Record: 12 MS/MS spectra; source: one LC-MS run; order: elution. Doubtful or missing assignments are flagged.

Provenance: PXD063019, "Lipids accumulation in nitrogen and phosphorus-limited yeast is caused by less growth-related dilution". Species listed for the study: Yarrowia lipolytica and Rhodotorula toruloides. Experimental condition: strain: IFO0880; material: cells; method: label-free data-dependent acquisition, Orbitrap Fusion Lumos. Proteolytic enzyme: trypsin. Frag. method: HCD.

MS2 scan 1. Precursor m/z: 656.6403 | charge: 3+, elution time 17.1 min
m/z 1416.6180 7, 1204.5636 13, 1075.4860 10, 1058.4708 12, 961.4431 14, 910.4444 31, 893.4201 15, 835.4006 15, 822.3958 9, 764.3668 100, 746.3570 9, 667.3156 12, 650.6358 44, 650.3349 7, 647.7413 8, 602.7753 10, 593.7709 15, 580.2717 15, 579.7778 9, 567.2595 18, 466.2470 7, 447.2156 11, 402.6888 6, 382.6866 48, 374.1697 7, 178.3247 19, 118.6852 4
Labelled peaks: 374.1697 (y7-NH3(2+)) | 382.6866 (y7(2+)) | 402.6888 (b8-H2O(2+)) | 447.2156 (b9(2+)) | 466.2470 (y4) | 567.2595 (b12(2+)) | 593.7709 (b13-H2O(2+)) | 602.7753 (b13(2+)) | 650.3349 (b6) | 650.6358 (precursor-H2O(3+)) | 667.3156 (y6) | 746.3570 (y7-H2O) | 764.3668 (y7) | 822.3958 (b8) | 835.4006 (y8) | 893.4201 (b9) | 961.4431 (y10) | 1058.4708 (y11-NH3) | 1075.4860 (y11) | 1204.5636 (b13)
First choice: GPRPNQDGANGS(-h2o)APSNGYAR
Confidence: 40%

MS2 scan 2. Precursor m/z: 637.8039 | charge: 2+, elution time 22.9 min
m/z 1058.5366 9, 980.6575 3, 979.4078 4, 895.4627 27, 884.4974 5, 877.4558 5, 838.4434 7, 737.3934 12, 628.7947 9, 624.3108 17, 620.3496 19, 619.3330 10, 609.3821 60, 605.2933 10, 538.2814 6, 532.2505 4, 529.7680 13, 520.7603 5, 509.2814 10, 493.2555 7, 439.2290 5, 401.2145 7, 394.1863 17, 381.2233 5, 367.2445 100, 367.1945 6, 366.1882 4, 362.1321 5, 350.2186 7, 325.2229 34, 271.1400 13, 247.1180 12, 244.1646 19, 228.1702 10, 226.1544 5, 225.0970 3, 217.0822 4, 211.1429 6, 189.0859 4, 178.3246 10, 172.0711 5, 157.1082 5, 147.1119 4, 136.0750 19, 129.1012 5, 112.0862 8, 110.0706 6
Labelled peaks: 110.0706 (Imm-H) | 129.1012 (y1-H2O) | 136.0750 (Imm-Y) | 147.1119 (y1) | 189.0859 (a2) | 217.0822 (b2) | 226.1544 (y2-H2O) | 244.1646 (y2) | 362.1321 (b3-H2O) | 381.2233 (y3) | 439.2290 (y8-H2O(2+)) | 509.2814 (y4) | 520.7603 (y9-H2O(2+)) | 529.7680 (y9(2+)) | 624.3108 (y5) | 628.7947 (precursor-H2O(2+)) | 737.3934 (y6) | 838.4434 (y7) | 877.4558 (y8-H2O) | 895.4627 (y8) | 1058.5366 (y9)
First choice: DTYGTLN(deam)QHPK
Confidence: 95%

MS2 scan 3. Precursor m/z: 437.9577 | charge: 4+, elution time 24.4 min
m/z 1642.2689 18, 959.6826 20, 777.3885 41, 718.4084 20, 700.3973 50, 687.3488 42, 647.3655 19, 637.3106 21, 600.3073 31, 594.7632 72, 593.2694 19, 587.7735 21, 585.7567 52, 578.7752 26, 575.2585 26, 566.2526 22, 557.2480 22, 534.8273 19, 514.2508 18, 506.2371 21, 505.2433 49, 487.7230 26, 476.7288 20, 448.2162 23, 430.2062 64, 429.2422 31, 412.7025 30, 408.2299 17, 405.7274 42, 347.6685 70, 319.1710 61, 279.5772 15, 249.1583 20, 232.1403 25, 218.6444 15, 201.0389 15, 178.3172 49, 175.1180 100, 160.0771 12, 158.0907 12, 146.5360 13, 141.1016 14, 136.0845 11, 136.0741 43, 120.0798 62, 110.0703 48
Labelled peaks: no assignments
First choice: unknown

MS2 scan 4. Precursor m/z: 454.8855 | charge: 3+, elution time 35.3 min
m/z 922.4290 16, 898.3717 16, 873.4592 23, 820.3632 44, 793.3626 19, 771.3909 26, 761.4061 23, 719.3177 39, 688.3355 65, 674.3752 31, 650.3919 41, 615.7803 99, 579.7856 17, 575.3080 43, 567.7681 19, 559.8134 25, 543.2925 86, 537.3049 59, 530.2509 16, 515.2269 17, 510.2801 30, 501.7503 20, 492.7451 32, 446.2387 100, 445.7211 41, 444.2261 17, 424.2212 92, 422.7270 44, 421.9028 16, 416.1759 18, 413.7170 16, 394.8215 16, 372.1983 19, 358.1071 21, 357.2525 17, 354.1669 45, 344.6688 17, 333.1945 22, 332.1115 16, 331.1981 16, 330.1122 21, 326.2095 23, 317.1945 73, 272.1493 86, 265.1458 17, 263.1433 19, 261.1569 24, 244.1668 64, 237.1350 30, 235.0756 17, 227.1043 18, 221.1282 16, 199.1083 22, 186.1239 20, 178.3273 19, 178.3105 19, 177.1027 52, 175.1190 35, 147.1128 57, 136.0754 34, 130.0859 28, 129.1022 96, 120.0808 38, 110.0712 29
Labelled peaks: 110.0712 (Imm-H) | 120.0808 (Imm-F) | 136.0754 (Imm-Y) | 175.1190 (y1) | 177.1027 (a2) | 263.1433 (y5-H2O(2+)) | 272.1493 (y5(2+)) | 317.1945 (y3) | 446.2387 (y4) | 515.2269 (internal VHYD) | 530.2509 (y9(2+)) | 543.2925 (y5) | 579.7856 (y10(2+)) | 719.3177 (b6) | 820.3632 (b7) | 922.4290 (y8)
First choice: GFVHYDTPEAAR
Confidence: 99%

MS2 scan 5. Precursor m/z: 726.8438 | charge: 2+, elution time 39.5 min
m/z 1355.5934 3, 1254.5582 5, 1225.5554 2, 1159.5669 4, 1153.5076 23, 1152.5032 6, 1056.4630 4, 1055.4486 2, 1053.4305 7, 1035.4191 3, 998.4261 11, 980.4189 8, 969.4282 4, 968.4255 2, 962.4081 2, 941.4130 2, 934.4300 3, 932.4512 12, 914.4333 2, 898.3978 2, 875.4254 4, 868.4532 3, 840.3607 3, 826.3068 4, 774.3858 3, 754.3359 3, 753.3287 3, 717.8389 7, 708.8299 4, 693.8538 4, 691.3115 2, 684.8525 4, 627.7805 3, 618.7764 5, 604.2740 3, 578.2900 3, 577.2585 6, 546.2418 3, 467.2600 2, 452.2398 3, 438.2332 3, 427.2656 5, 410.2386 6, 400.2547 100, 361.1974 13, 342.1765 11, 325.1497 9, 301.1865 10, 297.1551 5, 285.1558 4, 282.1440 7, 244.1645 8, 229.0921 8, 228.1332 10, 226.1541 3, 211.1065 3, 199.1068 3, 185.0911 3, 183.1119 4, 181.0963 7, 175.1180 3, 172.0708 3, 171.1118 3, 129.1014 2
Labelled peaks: 129.1014 (y1-H2O) | 171.1118 (internal GL) | 172.0708 (internal NG) | 211.1065 (b2-NH3) | 226.1541 (y2-H2O) | 228.1332 (b2) | 229.0921 (internal NGG) | 244.1645 (y2) | 285.1558 (b3) | 301.1865 (y3) | 325.1497 (b4-NH3) | 342.1765 (b4) | 400.2547 (y4) | 438.2332 (b5-NH3) | 604.2740 (y13-H2O(2+)) | 717.8389 (precursor-H2O(2+)) | 840.3607 (y8) | 941.4130 (y9) | 980.4189 (y10-H2O) | 998.4261 (y10) | 1035.4191 (b11-H2O) | 1053.4305 (b11) | 1152.5032 (b12) | 1225.5554 (y13)
First choice: LNGGLGTTMGC(triox)VGPK
Confidence: 80%

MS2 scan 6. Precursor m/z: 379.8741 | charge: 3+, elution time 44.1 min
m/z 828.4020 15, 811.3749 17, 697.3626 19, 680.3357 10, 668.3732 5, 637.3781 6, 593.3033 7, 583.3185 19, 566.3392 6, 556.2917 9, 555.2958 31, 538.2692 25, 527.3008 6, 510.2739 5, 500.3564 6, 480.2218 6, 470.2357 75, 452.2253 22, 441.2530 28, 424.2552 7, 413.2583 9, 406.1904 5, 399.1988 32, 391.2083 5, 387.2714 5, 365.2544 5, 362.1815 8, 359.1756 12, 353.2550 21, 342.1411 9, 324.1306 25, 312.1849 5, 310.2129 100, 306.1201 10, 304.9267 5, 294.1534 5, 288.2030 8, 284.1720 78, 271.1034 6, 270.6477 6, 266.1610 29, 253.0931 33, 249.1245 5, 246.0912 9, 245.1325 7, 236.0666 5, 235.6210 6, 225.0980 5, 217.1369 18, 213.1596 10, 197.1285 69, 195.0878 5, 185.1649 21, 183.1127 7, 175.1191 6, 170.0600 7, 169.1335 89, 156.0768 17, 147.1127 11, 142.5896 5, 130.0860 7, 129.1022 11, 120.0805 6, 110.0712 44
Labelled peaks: 110.0712 (Imm-H) | 129.1022 (y1-H2O) | 130.0860 (y1-NH3) | 142.5896 (y2(2+)) | 147.1127 (y1) | 169.1335 (a2) | 185.1649 (internal VL-CO) | 197.1285 (b2) | 213.1596 (internal VL) | 217.1369 (internal LM-CO) | 225.0980 (internal DH-CO) | 235.6210 (y4(2+)) | 245.1325 (internal LM) | 246.0912 (internal MN) | 253.0931 (internal DH) | 266.1610 (y2-H2O) | 284.1720 (y2) | 310.2129 (b3) | 324.1306 (internal ADH) | 359.1756 (internal LMN) | 399.1988 (y3) | 406.1904 (y7-NH3(2+)) | 413.2583 (a4) | 441.2530 (b4) | 452.2253 (y4-H2O) | 470.2357 (y4) | 527.3008 (a5) | 538.2692 (b5-NH3) | 555.2958 (b5) | 583.3185 (y5) | 668.3732 (b6) | 680.3357 (y6-NH3) | 697.3626 (y6) | 811.3749 (y7-NH3) | 828.4020 (y7)
First choice: PVLMNLADHK
Confidence: 99%

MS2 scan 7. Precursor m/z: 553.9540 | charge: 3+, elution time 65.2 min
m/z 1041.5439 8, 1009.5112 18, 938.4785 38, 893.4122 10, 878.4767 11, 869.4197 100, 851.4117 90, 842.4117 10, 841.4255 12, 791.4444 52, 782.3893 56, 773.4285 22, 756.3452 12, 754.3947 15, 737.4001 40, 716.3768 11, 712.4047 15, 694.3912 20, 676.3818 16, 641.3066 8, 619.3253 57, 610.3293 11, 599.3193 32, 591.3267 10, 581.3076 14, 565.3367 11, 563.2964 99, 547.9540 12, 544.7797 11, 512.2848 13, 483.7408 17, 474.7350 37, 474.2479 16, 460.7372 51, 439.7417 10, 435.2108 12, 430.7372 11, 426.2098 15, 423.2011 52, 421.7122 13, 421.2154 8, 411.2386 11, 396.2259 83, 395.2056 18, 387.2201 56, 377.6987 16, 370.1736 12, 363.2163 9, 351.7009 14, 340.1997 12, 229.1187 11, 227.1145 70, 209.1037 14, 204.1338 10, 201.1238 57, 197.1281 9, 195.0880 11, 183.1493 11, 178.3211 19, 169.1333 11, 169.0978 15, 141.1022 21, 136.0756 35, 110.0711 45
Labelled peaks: 110.0711 (Imm-H) | 136.0756 (Imm-Y) | 169.1333 (internal PV-CO) | 195.0880 (internal GH) | 197.1281 (internal PV) | 201.1238 (a2) | 209.1037 (y2-H2O) | 227.1145 (y2) | 229.1187 (b2) | 340.1997 (y3) | 387.2201 (y8-H2O(2+)) | 395.2056 (a4) | 396.2259 (y8(2+)) | 411.2386 (y4) | 423.2011 (b4) | 426.2098 (b8-H2O(2+)) | 430.7372 (y9-H2O(2+)) | 435.2108 (b8(2+)) | 439.7417 (y9(2+)) | 474.7350 (b9-H2O(2+)) | 483.7408 (b9(2+)) | 512.2848 (y5) | 547.9540 (precursor-H2O(3+)) | 563.2964 (y6-H2O) | 565.3367 (internal PLS(-h2o)TAI) | 581.3076 (y6) | 591.3267 (a6) | 610.3293 (y12-H2O(2+)) | 619.3253 (b6) | 676.3818 (y7-H2O) | 694.3912 (y7) | 716.3768 (y14(2+)) | 754.3947 (a7) | 773.4285 (y8-H2O) | 782.3893 (b7) | 791.4444 (y8) | 841.4255 (a8) | 851.4117 (b8-H2O) | 869.4197 (b8) | 878.4767 (y9) | 1041.5439 (y10)
First choice: DLGHPVYSPLS(-h2o)TAIHA
Confidence: 80%
Not ruled out: DLGHPVYSPLST(-h2o)AIHA (prob. 5%)
These differ only in where the modification sits.

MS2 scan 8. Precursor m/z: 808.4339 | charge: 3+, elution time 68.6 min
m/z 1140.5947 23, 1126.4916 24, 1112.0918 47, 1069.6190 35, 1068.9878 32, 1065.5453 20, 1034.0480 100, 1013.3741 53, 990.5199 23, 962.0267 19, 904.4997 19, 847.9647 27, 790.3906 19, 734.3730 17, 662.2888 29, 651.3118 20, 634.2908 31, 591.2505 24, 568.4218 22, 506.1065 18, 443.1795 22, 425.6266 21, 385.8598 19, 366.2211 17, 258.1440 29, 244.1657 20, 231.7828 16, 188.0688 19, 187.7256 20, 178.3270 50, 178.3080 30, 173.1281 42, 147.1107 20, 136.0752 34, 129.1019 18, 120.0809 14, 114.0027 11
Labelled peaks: 129.1019 (y1-H2O) | 147.1107 (y1) | 173.1281 (a2) | 258.1440 (b3) | 847.9647 (y15(2+)) | 904.4997 (y16(2+)) | 962.0267 (y17(2+)) | 990.5199 (y18(2+)) | 1034.0480 (y19(2+)) | 1112.0918 (y21(2+))
First choice: SLGVSGDLGTLVHDQSIRDNVLK
Confidence: 90%

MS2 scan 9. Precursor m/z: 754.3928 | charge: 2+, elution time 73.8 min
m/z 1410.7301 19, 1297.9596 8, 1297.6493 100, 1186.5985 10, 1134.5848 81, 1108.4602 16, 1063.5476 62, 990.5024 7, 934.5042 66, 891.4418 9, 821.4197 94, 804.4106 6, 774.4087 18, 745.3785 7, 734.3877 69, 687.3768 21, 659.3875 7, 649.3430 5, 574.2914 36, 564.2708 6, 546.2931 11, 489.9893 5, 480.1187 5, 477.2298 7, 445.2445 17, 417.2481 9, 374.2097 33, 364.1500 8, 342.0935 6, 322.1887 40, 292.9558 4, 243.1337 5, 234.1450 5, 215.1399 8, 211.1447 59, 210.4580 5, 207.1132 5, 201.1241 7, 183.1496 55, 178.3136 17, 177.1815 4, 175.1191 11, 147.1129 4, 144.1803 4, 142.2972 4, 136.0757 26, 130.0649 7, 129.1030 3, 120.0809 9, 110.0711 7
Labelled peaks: 120.0809 (Imm-F) | 136.0757 (Imm-Y) | 175.1191 (y1) | 183.1496 (a2) | 201.1241 (internal LS) | 211.1447 (b2) | 215.1399 (internal EL-CO) | 243.1337 (internal EL) | 322.1887 (y2) | 364.1500 (internal YAE) | 374.2097 (b3) | 445.2445 (b4) | 546.2931 (a5) | 574.2914 (b5) | 687.3768 (b6) | 734.3877 (y6) | 774.4087 (b7) | 821.4197 (y7) | 934.5042 (y8) | 1063.5476 (y9) | 1134.5848 (y10) | 1186.5985 (b11) | 1297.6493 (y11) | 1410.7301 (y12)
First choice: PLYAELSPVTDFR
Confidence: 99%

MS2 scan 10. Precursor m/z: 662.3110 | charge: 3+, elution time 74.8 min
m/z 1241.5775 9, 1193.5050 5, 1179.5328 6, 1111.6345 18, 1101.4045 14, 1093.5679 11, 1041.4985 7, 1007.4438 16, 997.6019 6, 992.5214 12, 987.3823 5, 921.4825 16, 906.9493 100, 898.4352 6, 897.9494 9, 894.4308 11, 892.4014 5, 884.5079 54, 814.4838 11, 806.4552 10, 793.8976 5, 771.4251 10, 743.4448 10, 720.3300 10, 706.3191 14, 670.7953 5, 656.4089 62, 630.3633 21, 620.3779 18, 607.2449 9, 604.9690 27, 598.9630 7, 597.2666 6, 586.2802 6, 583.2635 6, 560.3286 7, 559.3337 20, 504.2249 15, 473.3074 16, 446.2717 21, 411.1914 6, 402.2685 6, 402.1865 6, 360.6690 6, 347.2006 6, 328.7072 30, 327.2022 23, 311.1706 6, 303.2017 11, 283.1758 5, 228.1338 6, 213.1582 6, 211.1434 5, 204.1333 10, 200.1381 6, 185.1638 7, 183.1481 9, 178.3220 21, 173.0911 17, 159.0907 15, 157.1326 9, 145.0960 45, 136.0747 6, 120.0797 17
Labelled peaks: 136.0747 (Imm-Y) | 183.1481 (a2) | 211.1434 (b2) | 328.7072 (y6(2+)) | 347.2006 (y3) | 446.2717 (y4) | 656.4089 (y6) | 771.4251 (y7) | 884.5079 (y8) | 1101.4045 (b10)
First choice: IPSLGSSEYNLDPIVATR + an iron(III) ion in place of three protons (+52.911 Da) (site open)
Confidence: 40%

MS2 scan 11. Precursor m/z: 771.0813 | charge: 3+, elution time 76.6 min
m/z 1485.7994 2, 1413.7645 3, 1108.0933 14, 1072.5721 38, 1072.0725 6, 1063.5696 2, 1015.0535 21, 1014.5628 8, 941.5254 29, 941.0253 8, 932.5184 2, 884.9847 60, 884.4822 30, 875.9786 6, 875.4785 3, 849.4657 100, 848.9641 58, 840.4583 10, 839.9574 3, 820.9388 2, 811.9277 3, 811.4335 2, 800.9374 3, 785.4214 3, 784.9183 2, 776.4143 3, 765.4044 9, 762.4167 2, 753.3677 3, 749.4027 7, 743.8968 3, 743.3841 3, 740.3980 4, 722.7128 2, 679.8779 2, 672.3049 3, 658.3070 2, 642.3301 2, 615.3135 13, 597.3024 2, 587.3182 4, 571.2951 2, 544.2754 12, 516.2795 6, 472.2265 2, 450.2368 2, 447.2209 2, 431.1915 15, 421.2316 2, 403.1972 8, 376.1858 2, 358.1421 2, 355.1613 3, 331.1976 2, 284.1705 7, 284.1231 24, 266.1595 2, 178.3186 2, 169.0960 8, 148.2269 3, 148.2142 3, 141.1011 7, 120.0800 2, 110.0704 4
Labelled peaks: 110.0704 (Imm-H) | 120.0800 (Imm-F) | 141.1011 (a2) | 169.0960 (b2) | 266.1595 (y2-H2O) | 284.1231 (b3) | 284.1705 (y2) | 376.1858 (internal DFL) | 403.1972 (a4) | 421.2316 (y3) | 431.1915 (b4) | 447.2209 (internal ADFL) | 516.2795 (a5) | 544.2754 (b5) | 587.3182 (a6) | 597.3024 (b6-H2O) | 615.3135 (b6) | 743.8968 (y13(2+)) | 765.4044 (precursor-NH3(3+)) | 839.9574 (y15-H2O(2+)) | 840.4583 (y15-NH3(2+)) | 848.9641 (y15(2+)) | 849.4657 (y15(2+) iso1) | 875.4785 (y16-H2O(2+)) | 884.4822 (y16(2+)) | 884.9847 (y16(2+) iso1) | 932.5184 (y17-NH3(2+)) | 941.0253 (y17(2+)) | 1014.5628 (y18(2+)) | 1072.0725 (y19(2+))
First choice: PADFLAPIETQNPIRGGLHHK
Confidence: 90%

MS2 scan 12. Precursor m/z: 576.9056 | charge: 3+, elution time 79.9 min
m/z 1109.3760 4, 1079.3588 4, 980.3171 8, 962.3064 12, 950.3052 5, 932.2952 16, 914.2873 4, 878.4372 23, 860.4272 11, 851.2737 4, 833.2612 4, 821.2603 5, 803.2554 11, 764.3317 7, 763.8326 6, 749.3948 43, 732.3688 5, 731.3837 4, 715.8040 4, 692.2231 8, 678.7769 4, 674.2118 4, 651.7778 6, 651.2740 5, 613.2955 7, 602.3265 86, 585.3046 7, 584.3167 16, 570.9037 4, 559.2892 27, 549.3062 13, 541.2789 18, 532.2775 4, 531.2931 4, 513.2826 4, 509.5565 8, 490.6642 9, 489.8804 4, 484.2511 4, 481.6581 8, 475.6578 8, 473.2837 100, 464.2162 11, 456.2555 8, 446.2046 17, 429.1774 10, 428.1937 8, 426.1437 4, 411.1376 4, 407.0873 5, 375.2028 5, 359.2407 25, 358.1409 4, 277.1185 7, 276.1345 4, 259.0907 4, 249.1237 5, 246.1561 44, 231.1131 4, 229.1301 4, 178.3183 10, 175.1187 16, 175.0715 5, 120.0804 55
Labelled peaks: 175.1187 (y1) | 229.1301 (y2-NH3) | 246.1561 (y2) | 359.2407 (y3) | 456.2555 (y4-H2O) | 570.9037 (precursor-H2O(3+)) | 584.3167 (y5-H2O) | 585.3046 (y5-NH3) | 602.3265 (y5) | 1109.3760 (b10-H2O)
First choice: WGSNGEDDLEQDIAR and an aluminium ion in place of three protons (+23.958 Da), position not fixed by the fragments
Confidence: 40%